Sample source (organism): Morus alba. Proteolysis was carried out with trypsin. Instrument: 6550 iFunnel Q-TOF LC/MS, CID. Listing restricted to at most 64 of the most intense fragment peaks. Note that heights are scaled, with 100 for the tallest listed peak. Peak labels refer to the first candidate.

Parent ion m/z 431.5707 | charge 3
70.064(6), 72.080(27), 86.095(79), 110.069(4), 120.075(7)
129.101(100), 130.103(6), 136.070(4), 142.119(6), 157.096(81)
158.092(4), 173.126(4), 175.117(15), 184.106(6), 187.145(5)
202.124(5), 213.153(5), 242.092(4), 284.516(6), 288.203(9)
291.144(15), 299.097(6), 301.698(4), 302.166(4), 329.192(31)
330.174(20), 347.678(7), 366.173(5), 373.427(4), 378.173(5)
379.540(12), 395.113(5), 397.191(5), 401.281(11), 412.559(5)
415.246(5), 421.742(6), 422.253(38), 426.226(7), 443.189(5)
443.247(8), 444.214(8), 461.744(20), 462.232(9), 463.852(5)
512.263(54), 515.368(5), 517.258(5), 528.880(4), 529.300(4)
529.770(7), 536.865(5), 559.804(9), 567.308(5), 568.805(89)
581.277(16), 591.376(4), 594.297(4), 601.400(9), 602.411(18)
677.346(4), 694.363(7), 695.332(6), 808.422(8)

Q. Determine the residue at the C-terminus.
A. R, that is, arginine.

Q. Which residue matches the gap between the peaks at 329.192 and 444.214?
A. A gap of 115.022 fits aspartate (D), residue mass 115.027.

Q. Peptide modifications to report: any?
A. No modifications to list.

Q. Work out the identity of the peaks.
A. y1 = 175.117; y3 = 329.192; y4 = 444.214; y5 = 581.277; y5 2+ = 291.144; y6 = 694.363; y8 2+ = 461.744; y9 2+ = 512.263; y10 2+ = 568.805; y10 3+ = 379.540; y11 3+ = 412.559; b2 = 157.096; b11 2+ = 559.804; y1-NH3 = 158.092; y6-NH3 = 677.346; a2 = 129.101; int ITDI = 443.247; immonium P = 70.064; immonium V = 72.080; immonium L/I = 86.095; immonium H = 110.069; a2 iso1 = 130.103

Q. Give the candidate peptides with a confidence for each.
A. GVITDIIHDPGR [99%]